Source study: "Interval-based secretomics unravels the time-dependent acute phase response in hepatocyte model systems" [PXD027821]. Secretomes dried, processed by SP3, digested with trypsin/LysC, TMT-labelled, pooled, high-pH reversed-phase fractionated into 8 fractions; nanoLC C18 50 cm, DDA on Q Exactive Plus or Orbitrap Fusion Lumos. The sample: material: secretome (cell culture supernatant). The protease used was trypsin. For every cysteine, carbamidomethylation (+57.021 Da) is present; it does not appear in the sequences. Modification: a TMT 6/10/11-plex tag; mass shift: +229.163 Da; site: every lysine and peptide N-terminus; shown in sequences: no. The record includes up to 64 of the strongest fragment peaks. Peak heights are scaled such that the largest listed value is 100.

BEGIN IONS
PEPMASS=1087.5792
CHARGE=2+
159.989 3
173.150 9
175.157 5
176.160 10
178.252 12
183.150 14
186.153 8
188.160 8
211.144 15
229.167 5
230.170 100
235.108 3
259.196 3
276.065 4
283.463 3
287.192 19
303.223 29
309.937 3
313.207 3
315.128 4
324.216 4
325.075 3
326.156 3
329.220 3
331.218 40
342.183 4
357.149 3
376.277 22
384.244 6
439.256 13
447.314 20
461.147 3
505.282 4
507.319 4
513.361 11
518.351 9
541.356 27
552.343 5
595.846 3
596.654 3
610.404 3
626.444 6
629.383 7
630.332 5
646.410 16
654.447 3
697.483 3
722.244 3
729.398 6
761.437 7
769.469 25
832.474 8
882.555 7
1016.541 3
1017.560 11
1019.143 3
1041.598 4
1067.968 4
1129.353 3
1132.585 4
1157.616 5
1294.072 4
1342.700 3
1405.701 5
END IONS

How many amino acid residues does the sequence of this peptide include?
Length: 16 residues.

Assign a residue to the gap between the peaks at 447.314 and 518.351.
The interval measures 71.037 and matches alanine (A), residue mass 71.037.

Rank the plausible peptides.
- TPLIDLCDGQADQAAK | 99%

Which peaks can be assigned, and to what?
376.277 y1+, 447.314 y2+, 518.351 y3+, 646.410 y4+, 761.437 y5+, 832.474 y6+, 1017.560 y8+, 1132.585 y9+, 1405.701 y11+, 331.218 b1+, 541.356 b3+, 654.447 b4+, 769.469 b5+, 882.555 b6+, 1157.616 b8+, 1342.700 b10+, 629.383 y4-NH3+, 303.223 a1+, 513.361 a3+, 626.444 a4+, 183.150 int PL-CO, 211.144 int PL, 276.065 int CD, 439.256 int PLID, 461.147 int CDGQ, 552.343 int PLIDL, 230.170 whole tag

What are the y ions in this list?
y1, y2, y3, y4, y5, y6, y8, y9 and y11.